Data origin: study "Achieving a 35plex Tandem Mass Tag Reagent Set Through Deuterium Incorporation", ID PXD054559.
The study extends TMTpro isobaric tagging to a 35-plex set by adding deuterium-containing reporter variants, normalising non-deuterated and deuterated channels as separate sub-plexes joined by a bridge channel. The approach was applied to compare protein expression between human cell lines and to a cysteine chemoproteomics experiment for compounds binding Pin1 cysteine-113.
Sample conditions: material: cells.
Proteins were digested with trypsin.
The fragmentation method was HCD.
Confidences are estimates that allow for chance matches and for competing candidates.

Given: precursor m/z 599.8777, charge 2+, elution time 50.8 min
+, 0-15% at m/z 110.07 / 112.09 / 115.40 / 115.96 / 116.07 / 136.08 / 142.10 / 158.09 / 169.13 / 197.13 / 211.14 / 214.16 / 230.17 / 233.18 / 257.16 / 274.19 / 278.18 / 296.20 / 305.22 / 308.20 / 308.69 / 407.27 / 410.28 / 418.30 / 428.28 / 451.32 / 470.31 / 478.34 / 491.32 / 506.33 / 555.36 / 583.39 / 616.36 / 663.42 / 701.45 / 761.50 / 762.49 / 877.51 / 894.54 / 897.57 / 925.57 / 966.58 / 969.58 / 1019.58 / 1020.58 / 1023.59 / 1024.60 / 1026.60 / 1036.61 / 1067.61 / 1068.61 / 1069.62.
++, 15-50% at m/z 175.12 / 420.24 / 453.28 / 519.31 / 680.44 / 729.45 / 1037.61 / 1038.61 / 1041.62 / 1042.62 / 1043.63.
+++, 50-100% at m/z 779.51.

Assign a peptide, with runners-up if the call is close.
1. [TMTpro]-DVPLPVVR - 99%

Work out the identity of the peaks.
immonium R-NH3 at 112.09 | y1-NH3 at 158.09 | internal VP-CO at 169.13 | y1 at 175.12 | internal VP at 197.13 | internal PL at 211.14 | y2-NH3 at 257.16 | y2 at 274.19 | internal PVV at 296.20 | cleaved tag at 305.22 | internal PLP at 308.20 | internal VPLP at 407.27 | b1 at 420.24 | y4-NH3 at 453.28 | y4 at 470.31 | a2 at 491.32 | internal PLPVV at 506.33 | b2 at 519.31 | y5 at 583.39 | b3 at 616.36 | y6-NH3 at 663.42 | y6 at 680.44 | a4 at 701.45 | b4 at 729.45 | y7-NH3 at 762.49 | y7 at 779.51 | a6 at 897.57 | b6 at 925.57

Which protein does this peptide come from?
Protein polybromo-1 (PBRM1, Q86U86), residues 1089 to 1096.

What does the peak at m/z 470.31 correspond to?
The m/z 470.31 peak is y4, meaning the last 4 residues (PVVR), charge 1+.